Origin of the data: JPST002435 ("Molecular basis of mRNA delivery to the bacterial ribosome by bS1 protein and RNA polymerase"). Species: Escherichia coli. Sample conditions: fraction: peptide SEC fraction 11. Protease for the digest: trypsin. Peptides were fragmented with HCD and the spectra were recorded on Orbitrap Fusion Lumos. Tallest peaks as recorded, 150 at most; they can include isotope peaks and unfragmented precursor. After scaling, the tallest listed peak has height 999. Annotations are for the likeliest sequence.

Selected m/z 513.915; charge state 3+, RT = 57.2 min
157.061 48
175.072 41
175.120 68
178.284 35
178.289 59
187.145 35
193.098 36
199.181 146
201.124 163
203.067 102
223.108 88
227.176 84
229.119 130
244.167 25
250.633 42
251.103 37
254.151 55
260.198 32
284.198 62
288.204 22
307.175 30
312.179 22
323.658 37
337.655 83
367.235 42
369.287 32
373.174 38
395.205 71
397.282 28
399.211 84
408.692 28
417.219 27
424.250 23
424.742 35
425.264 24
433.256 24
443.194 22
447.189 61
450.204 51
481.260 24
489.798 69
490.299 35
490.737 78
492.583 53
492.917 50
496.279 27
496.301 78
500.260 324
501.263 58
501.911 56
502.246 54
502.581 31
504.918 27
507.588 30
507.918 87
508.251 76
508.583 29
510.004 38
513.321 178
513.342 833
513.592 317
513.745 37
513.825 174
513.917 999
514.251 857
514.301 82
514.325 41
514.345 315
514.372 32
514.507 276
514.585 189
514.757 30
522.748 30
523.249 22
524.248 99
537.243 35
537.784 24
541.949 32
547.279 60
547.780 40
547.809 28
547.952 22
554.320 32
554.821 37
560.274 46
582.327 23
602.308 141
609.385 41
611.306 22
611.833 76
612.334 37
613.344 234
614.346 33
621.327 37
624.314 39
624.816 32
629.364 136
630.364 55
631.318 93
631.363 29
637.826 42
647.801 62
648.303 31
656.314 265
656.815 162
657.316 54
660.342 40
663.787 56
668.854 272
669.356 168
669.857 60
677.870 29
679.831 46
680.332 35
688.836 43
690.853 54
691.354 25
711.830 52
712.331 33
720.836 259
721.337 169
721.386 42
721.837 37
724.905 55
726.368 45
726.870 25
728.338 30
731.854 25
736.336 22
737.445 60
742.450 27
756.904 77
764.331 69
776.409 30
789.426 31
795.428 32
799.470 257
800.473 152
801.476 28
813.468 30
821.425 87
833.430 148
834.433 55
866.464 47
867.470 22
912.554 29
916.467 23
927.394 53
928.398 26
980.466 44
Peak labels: 175.120 (y1) | 201.124 (a2) | 229.119 (b2) | 250.633 (y4 2+) | 307.175 (y5 2+) | 312.179 (y2) | 399.211 (y3) | 417.219 (y7 2+) | 447.189 (b3) | 490.737 (y8 2+) | 492.583 (parent-CH4SO 3+) | 492.917 (parent-CH4SO 3+ M+1) | 500.260 (y4) | 501.263 (y4 M+1) | 513.917 (parent 3+) | 514.251 (parent 3+ M+1) | 547.279 (y9 2+) | 547.780 (y9 2+ M+1) | 560.274 (b4) | 613.344 (y5) | 614.346 (y5 M+1) | 624.314 (y10-CH4SO 2+) | 624.816 (y10-CH4SO 2+ M+1) | 647.801 (y10-NH3 2+) | 648.303 (y10-NH3 2+ M+1) | 656.314 (y10 2+) | 656.815 (y10 2+ M+1) | 657.316 (y10 2+ M+2) | 688.836 (y11-CH4SO 2+) | 711.830 (y11-H2O 2+) | 712.331 (y11-H2O 2+ M+1) | 720.836 (y11 2+) | 721.337 (y11 2+ M+1) | 721.837 (y11 2+ M+2) | 736.336 (a6) | 764.331 (b6) | 776.409 (y6) | 833.430 (y7) | 834.433 (y7 M+1) | 916.467 (y8-CH4SO) | 927.394 (b7) | 928.398 (b7 M+1) | 980.466 (y8)
Best candidate: VEW[Dioxidation]LM[Oxidation]GYLTSHR, high, 90%
Elemental formula: C68H102N18O21S; Explained intensity: 41%; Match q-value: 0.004; Protein's organism: Escherichia coli; Measured neutral mass: 1538.723 Da; Stretches of unproven order: none